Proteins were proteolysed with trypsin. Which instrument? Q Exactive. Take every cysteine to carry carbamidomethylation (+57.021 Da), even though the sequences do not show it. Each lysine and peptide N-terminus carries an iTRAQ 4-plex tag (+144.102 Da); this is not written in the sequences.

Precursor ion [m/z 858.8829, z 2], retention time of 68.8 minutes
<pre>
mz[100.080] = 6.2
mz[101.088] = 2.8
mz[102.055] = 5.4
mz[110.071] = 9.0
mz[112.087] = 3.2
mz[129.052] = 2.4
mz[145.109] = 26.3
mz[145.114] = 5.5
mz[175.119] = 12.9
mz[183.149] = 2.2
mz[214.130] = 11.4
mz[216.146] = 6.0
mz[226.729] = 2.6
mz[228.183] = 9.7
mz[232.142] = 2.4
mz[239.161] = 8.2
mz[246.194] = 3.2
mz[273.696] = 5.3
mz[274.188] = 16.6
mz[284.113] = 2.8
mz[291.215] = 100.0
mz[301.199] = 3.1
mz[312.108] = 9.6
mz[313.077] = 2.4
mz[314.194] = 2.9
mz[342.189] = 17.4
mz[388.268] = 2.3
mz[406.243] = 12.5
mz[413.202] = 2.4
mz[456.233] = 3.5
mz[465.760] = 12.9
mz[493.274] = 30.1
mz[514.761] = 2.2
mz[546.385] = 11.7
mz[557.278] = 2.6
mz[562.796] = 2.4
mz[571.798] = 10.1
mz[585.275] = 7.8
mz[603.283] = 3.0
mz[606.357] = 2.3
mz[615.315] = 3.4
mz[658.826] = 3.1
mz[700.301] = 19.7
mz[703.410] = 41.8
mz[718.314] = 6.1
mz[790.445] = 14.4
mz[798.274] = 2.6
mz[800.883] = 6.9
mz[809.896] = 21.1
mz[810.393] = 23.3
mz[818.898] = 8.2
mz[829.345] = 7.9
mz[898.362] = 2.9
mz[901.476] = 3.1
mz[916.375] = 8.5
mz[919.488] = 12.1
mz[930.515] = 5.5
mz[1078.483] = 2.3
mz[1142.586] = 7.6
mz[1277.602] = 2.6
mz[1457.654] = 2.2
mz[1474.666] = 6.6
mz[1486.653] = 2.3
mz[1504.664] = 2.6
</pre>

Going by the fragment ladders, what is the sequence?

The neutral mass calculated from the precursor m/z 858.8829 and charge 2+ is 1715.751 Da.

The y series is read from the C-terminus and starts from water plus a proton (19.018):
y1 291.215: +272.197 = K(+144.10)
y2 406.243: +115.028 = D
y3 493.274: +87.031 = S
y4 606.357: +113.083 = L/I
y5 703.410: +97.053 = P
y6 790.445: +87.035 = S
y7 919.488: +129.043 = E
y(n) 1277.602: +358.114 = an open gap
Gap between the last y ion and the whole peptide (MH+): 439.16 = an open gap

b series read N-terminus first; origin at a proton (1.007):
b1 312.108: +311.101 = S(+79.97) with the terminal +144.10
b(n) 798.274: +486.166 = an open gap

Given the precursor mass, the b ion at 312.108 and the y ion at 1277.602 break bonds that are 128.06 apart: Q

Combined: S[+79.9663]Q{358.114}ESPLSDK. These steps give only the mass of each gap. Leu and Ile weigh the same, so both are written L.

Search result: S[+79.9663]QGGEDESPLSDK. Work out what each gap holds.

- GGED: calculated 358.112, observed 358.114
Its calculated mass is 1715.749 Da, and the precursor gives 1715.751.

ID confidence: 99%
Fragment annotation: 102.06 imm(E), 145.11 tag ion, 274.19 y1-NH3, 284.11 a1, 291.22 y1, 312.11 b1, 342.19 b2-H3PO4, 406.24 y2, 413.20 internal PLSD, 456.23 b4-H3PO4, 493.27 y3, 585.28 b5-H3PO4, 606.36 y4, 700.30 b6-H3PO4, 703.41 y5, 790.45 y6, 798.27 b6, 809.90 parent-H3PO4 2+, 810.39 parent-H3PO4 2+ isotope, 829.35 b7-H3PO4, 901.48 y7-H2O, 916.38 b8-H3PO4, 919.49 y7, 1277.60 y11